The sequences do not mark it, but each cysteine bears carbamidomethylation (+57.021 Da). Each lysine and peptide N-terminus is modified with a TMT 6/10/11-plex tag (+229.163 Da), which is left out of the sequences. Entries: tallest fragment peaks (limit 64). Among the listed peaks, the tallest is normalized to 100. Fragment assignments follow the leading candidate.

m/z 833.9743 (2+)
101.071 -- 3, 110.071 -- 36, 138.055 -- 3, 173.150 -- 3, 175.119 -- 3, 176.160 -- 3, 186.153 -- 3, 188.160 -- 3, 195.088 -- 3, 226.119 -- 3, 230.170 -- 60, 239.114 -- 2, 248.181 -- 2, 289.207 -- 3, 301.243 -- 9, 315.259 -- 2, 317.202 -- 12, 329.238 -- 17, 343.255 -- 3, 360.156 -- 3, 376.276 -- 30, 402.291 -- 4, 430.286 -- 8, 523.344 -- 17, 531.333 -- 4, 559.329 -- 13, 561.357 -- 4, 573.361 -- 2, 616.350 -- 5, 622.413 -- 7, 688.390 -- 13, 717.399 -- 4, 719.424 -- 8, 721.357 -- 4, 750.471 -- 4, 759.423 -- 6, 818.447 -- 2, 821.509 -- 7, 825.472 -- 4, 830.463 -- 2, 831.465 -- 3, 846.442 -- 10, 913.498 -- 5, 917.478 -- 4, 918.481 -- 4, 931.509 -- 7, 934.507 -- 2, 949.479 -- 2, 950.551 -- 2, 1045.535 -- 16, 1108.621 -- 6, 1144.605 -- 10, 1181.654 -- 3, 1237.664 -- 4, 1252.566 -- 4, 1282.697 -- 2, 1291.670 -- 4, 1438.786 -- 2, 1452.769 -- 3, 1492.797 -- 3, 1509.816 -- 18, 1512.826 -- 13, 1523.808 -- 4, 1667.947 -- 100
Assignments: 101.071 (imm. Q), 230.170 (intact tag), 289.207 (a_1), 317.202 (b_1), 376.276 (y_1), 402.291 (a_2), 430.286 (b_2), 523.344 (y_2), 531.333 (a_3), 559.329 (b_3), 616.350 (b_4), 622.413 (y_3), 717.399 (b_5), 750.471 (y_4), 818.447 (a_6), 821.509 (y_5), 846.442 (b_6), 917.478 (b_7), 918.481 (b_7 iso1), 950.551 (y_6), 1045.535 (b_8), 1108.621 (y_8), 1144.605 (b_9), 1237.664 (y_9), 1291.670 (b_10)
Peptide call: SLEGTEAQVFK
ID confidence: 99%
Mods: only the fixed ones
Calculated monoisotopic mass: 1665.9343 Da
Mass error: -0.2 ppm
Matched intensity: 44%
Source protein: Protein flightless-1 homolog (FLII, Q13045)
Location: 822-832
Species: Homo sapiens
Observed mass: 1665.934 Da
Order not shown by the fragments: none

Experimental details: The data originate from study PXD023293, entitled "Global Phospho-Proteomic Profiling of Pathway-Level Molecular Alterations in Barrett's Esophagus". In terms of species, the sample is from Homo sapiens. Conditions of this sample: material: esophageal biopsy; multiplexed: Barrett's esophagus, paired adjacent normal and non-Barrett's control biopsies. Digested with trypsin. The mass spectrometer used for acquisition was Q Exactive HF-X. These are deconvoluted peaks, so an ion of higher charge, the precursor included, can appear at its 1+ m/z.